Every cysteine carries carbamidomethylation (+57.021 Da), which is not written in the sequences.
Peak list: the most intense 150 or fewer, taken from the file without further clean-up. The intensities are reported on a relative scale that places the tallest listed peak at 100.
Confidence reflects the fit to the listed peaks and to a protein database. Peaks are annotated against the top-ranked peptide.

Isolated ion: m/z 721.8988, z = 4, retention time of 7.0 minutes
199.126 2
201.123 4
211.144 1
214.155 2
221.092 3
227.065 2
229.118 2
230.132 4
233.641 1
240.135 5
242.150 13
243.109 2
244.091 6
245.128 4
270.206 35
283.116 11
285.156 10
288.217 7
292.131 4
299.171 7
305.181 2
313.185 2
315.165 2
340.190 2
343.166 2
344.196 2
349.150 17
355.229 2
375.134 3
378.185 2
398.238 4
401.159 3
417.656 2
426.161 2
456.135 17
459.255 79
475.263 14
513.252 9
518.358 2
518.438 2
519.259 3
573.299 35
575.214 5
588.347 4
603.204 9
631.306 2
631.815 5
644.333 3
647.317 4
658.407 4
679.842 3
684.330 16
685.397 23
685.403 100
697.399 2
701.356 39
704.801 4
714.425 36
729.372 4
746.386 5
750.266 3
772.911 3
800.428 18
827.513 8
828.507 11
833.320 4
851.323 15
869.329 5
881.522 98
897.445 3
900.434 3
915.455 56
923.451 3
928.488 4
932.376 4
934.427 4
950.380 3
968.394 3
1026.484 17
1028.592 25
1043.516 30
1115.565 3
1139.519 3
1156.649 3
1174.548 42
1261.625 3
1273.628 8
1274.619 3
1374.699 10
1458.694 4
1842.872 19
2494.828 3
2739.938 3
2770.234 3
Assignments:
475.263  y4
588.347  y5
685.397  y6
881.522  y8
1028.592  y9
1156.649  y10
315.165  b4
928.488  b10
1261.625  b13
1374.699  b14
772.911  b16^2
245.128  y2-17
697.399  y13-18^2
240.135  b3-18
Shortlist:
1. GSIGSMGKPIEGFLVAAIQFPVPIVNSR: probable
Calculated monoisotopic mass: 2883.5681 Da; Explained intensity: 20%; Cleavages seen: 11 of 27; Protein's organism: Helicobacter pylori; Order taken from the database: G1-G4, S5-I10, E11-F13, V15-A16, A17-I18, P21-V22, V25-R28

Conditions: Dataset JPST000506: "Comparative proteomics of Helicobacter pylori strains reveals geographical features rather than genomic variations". The sample: organism: Helicobacter pylori. The sample was digested using trypsin.